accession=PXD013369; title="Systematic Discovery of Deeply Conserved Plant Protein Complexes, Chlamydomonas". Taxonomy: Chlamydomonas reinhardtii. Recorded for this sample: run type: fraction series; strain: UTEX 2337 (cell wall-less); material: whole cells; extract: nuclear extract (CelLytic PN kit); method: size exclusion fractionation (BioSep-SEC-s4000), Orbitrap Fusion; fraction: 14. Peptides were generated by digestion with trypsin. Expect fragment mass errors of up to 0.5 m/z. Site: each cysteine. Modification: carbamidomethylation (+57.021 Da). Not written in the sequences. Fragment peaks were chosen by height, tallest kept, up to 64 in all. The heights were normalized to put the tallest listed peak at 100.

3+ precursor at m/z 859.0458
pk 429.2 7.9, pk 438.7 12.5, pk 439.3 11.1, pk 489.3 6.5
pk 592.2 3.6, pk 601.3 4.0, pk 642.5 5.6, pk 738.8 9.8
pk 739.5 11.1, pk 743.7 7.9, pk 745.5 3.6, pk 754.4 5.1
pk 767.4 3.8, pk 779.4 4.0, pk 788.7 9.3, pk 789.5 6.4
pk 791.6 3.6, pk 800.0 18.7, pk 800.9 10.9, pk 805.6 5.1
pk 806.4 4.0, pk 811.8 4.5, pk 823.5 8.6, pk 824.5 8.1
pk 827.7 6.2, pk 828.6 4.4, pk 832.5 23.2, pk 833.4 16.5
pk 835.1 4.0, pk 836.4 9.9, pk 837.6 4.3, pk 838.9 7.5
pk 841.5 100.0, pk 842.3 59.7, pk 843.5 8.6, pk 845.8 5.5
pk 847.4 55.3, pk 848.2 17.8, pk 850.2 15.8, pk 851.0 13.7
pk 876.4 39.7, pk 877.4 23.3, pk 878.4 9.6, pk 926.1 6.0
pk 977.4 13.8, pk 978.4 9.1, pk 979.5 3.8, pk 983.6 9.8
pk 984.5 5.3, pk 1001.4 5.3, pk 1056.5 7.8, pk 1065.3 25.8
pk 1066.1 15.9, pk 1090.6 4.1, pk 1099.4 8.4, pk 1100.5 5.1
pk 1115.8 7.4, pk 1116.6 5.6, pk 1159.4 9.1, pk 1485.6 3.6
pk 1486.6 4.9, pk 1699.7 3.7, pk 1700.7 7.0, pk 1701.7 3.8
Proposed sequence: (ac)-TDSTYDFGAVRDDLTPLEDDCK - 99%
PTMs: acetylation on the N-terminus
Chemical formula: C108H163N27O44S
Monoisotopic mass: 2574.1068 Da
Mass error: +3.4 ppm
Explained intensity: 46%
Cleavages seen: 10 of 21
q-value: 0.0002
Residues whose order the peaks leave open: T1-D2, F7-A9, R11-D13, P16-K22
What each peak is:
429.2: b4-H2O+
438.7: y7++
489.3: y8++
592.2: b5-H2O+
738.8: y12++
788.7: y13++
800.0: b14++
841.5: b15-H2O++
850.2: b15++
876.4: y7+
877.4: y7+ isotope
926.1: y16++
977.4: y8+
978.4: y8+ isotope
983.6: y17++
1065.3: y18++
1090.6: y9+
1099.4: b10+
1100.5: b10+ isotope
1115.8: y19++
1159.4: y20++
1485.6: b13+
1699.7: b15+